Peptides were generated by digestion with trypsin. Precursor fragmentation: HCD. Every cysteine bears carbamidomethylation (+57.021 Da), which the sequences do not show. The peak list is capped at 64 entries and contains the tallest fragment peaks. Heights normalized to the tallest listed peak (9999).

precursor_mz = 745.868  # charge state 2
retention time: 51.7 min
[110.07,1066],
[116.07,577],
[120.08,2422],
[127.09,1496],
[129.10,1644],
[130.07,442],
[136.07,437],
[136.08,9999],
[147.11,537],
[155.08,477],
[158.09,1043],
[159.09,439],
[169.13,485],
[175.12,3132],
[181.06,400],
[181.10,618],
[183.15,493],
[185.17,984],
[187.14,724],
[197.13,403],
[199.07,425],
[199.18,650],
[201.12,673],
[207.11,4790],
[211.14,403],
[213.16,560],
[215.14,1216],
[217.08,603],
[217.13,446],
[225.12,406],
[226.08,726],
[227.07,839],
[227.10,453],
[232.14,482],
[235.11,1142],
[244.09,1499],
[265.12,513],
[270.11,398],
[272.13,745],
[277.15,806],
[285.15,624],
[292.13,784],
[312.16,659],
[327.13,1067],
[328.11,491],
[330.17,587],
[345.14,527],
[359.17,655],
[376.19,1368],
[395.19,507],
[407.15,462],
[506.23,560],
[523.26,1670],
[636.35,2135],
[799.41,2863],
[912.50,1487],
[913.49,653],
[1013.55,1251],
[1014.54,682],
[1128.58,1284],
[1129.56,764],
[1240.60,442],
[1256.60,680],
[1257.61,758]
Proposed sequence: AYQDTLYLFSNR (0.99)
Mods: none
Formula: C68H99N17O21
Intensity explained: 68%
Bond coverage: 9 of 11
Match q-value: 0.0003
Neutral mass: 1489.721 Da
Stretches of unproven order: A1-Y2, S10-N11
Identified fragments: 175.12 -> y1, 376.19 -> y3, 523.26 -> y4, 636.35 -> y5, 799.41 -> y6, 912.50 -> y7, 1013.55 -> y8, 1128.58 -> y9, 235.11 -> b2, 158.09 -> y1-NH3, 272.13 -> y2-NH3, 359.17 -> y3-NH3, 506.23 -> y4-NH3, 207.11 -> a2, 187.14 -> int. TL-CO, 197.13 -> int. TL-H2O, 199.07 -> int. DT-H2O, 215.14 -> int. TL, 217.08 -> int. DT, 244.09 -> int. QD, 277.15 -> int. LY, 292.13 -> int. YQ, 312.16 -> int. DTL-H2O, 327.13 -> int. QDT-H2O, 330.17 -> int. DTL, 345.14 -> int. QDT, 407.15 -> int. YQD, 120.08 -> immonium F, 136.08 -> immonium Y